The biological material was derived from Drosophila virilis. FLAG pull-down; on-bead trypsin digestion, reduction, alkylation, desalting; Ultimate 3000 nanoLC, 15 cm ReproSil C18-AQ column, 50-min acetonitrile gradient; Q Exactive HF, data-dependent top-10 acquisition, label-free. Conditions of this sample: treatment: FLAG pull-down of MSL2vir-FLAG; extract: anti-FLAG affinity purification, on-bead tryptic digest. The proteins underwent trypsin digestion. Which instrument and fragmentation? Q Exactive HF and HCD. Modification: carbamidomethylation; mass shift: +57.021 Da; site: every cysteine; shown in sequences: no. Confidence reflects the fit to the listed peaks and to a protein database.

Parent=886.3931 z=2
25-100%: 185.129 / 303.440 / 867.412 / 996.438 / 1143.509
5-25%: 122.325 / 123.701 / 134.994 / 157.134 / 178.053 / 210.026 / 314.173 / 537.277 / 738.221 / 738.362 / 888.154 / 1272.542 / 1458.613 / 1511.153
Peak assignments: 537.277: y5+; 738.362: y7+; 867.412: y8+; 996.438: y9+; 1143.509: y10+; 1272.542: y11+; 1458.613: y13+; 185.129: b2+; 314.173: b3+; 157.134: a2+
Interpretation: IAEADEFEESNFGTGR (secure)
Chemical formula: C75H110N20O30; Calculated monoisotopic mass: 1770.7697 Da; Explained intensity: 55%; Backbone bonds with an ion: 8 of 15; Protein: Ribosomal RNA processing protein 1 homolog (Dvir\GJ18264, B4M977); Location: 389-404; Protein's organism: Drosophila virilis; Measured neutral mass: 1770.772 Da